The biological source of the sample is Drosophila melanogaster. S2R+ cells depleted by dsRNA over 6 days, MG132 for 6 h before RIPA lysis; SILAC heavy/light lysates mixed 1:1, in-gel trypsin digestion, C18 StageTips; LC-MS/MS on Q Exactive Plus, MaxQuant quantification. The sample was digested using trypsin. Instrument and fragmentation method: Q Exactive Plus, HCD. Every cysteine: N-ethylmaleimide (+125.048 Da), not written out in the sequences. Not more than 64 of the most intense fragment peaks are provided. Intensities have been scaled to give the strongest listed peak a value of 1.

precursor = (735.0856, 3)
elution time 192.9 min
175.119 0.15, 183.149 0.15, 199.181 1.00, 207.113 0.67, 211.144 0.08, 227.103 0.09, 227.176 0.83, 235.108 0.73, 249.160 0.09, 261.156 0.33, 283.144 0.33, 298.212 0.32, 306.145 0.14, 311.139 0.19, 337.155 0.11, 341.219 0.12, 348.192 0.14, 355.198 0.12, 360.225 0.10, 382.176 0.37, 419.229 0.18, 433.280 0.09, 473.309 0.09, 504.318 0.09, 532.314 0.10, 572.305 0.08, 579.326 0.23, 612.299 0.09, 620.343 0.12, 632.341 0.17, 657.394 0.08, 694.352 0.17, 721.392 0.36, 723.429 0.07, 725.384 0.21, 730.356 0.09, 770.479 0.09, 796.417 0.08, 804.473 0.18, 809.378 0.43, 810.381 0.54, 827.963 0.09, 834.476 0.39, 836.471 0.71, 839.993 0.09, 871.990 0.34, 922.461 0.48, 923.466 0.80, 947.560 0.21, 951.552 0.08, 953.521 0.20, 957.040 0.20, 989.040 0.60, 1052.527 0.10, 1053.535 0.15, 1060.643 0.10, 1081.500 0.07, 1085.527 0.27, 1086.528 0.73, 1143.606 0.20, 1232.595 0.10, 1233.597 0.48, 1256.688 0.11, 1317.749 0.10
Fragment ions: y2 +NK 261.156, y3 +V 360.225, y4 +L 473.309, y5 +M(+15.99) 620.343, y6 +T 721.392, y7 +L 834.476, y8 +L 947.560, y9 +L 1060.643, y11 +EQ 1317.749, y12++ +K 723.429, y14++ +PE 836.471, y15++ +A 871.990, y16++ +Y 953.521, y17++ +A 989.040, b2 +LL 227.176, b3 +A 298.212, b5 +YA 532.314, b10 1143.606, b10++ 572.305, b11 +L 1256.688, y6-CH4SO 657.394, y7-CH4SO 770.479, y14-CH4SO++ 804.473, y14-NH3++ 827.963, y15-CH4SO++ 839.993, y17-CH4SO++ 957.040, a2 199.181, a5 504.318, int. AYA 306.145, int. LAY 348.192, int. PEK 355.198, int. LAYA 419.229, int. PEKEQ 612.299, int. PEKEQL 725.384
Best hit: LLAYAPEKEQLLLTM(+15.99)LVNK
Confidence: 99%
Theoretical neutral mass: 2202.2334 Da | Explained intensity: 50% | Observed mass: 2202.235 Da | Residues whose order the peaks leave open: P6-E7, E9-Q10, N18-K19
Likely interfering peptide: AYFYLDDSGIFR [z=2] - y1 175.119, b2 235.108, b3 382.176, y5 579.326, y6 694.352, y7 809.378, y8 922.461, y9 1085.527, y10 1232.595